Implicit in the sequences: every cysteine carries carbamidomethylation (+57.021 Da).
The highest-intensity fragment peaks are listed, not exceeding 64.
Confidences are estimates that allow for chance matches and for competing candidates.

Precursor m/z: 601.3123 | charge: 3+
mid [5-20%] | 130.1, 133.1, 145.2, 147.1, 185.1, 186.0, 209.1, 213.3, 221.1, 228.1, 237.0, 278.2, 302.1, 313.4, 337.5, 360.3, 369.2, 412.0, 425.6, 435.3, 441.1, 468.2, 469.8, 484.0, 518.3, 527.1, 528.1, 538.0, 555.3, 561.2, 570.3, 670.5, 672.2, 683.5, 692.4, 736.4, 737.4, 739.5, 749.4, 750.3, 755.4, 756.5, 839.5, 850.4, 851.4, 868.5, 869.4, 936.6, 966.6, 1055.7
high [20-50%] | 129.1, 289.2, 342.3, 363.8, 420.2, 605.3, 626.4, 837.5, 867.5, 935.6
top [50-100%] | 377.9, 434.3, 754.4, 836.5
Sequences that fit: {"KTMGHAGAIVSGSSGTAAAK": "99%"}
Error: -0.1 ppm; Explained intensity: 66%; Backbone bonds with an ion: 13 of 19; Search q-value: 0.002; From protein: Succinate--CoA ligase [ADP-forming] subunit alpha (sucD, A0R3M3); Position in protein: 252-271; Species: Mycolicibacterium smegmatis; Order taken from the database: K1-H5, G15-T16
Peaks accounted for: 147.1 [y(1)], 289.2 [y(3)], 145.2 [y(3)++], 360.3 [y(4)], 518.3 [y(6)], 605.3 [y(7)], 692.4 [y(8)], 749.4 [y(9)], 836.5 [y(10)], 935.6 [y(11)], 468.2 [y(11)++], 555.3 [b(5)], 278.2 [b(5)++], 626.4 [b(6)], 683.5 [b(7)], 754.4 [b(8)], 377.9 [b(8)++], 867.5 [b(9)], 434.3 [b(9)++], 966.6 [b(10)], 484.0 [b(10)++], 129.1 [y(1)-H2O], 736.4 [b(8)-H2O], 737.4 [b(8)-NH3], 850.4 [b(9)-NH3], 839.5 [a(9)], 342.3 [b(7)++ or y(4)-H2O], 750.3 [y(9) 13C], 755.4 [b(8) 13C], 868.5 [b(9) 13C], 936.6 [y(11) 13C]

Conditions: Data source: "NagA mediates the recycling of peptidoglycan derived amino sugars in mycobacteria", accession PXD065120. The sample was taken from Mycolicibacterium smegmatis. Sample details: material: whole cells; medium: Middlebrook 7H9; time: mid-exponential phase (OD600 0.8); genotype: wild type. enzyme=trypsin. Mass spectrometer used: Orbitrap Fusion. Fragment masses are of low resolution, good to about 0.5 m/z.